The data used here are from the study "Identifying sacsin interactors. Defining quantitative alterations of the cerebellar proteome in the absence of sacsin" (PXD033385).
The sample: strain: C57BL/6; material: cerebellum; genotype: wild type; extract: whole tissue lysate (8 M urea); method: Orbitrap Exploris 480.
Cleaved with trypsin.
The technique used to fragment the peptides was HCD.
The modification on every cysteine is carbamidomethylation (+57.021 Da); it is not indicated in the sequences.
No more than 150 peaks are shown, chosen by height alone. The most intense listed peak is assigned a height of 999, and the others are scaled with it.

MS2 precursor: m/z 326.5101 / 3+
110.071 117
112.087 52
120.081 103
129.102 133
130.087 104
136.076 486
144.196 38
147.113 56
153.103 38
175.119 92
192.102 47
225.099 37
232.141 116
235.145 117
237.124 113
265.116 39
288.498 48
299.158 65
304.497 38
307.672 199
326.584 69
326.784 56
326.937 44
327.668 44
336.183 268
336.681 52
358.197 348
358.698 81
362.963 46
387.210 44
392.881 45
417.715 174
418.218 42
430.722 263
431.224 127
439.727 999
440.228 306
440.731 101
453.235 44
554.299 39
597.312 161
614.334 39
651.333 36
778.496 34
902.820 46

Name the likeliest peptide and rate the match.
VYTPREGR
Est. probability: 99%
Alternative assignments: none

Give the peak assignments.
175.119 y1, 232.141 y2, 614.334 y5, 307.672 y5(2+), 358.197 y6(2+), 439.727 y7(2+), 597.312 y5-NH3, 299.158 y5-NH3(2+), 430.722 y7-H2O(2+), 235.145 a2, 237.124 int YT-CO, 265.116 int YT, 440.228 int PREG, 112.087 imm R-NH3, 136.076 imm Y, 358.698 y6(2+) 13C, 431.224 y7-H2O(2+) 13C